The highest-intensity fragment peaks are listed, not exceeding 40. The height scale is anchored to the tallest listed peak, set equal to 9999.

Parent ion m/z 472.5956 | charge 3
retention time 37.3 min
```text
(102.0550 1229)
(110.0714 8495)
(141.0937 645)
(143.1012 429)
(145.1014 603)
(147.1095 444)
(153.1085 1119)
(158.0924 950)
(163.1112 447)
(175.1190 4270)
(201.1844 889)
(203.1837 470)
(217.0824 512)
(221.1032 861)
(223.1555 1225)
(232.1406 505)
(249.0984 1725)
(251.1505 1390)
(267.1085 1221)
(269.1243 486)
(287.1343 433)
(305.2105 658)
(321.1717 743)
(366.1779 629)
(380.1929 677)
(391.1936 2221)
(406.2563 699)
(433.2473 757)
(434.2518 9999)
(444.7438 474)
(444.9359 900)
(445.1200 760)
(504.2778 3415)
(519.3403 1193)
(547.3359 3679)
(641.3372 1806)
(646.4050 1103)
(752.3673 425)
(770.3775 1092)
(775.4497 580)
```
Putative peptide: (itraq8)-EIVEHLSER (0.99)
PTMs: an iTRAQ 8-plex tag on the N-terminus; Explained intensity: 84%; Bond coverage: 7 of 8; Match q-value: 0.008; Residues whose order the peaks leave open: S7-E8
Ions assigned:
mz,ion
434.2518,b1
110.0714,imm H
175.1190,y1
547.3359,b2
504.2778,y4
391.1936,y3
641.3372,y5
249.0984,int EH-H2O
251.1505,int HL
102.0550,imm E
223.1555,int HL-CO
267.1085,int EH
519.3403,a2
646.4050,b3
770.3775,y6
158.0924,y1-NH3
321.1717,y5 2+
406.2563,a1
380.1929,int EHL
305.2105,whole tag
366.1779,int VEH
775.4497,b4
217.0824,int SE
287.1343,y2-NH3
752.3673,y6-H2O

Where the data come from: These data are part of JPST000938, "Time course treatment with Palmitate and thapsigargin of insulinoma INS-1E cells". Sample species: Rattus rattus. Sample conditions: material: INS-1E insulinoma cells; strain: INS-1E. Peptides were produced with trypsin as the protease. Fragment spectra were generated by HCD and measured on LTQ Orbitrap Velos.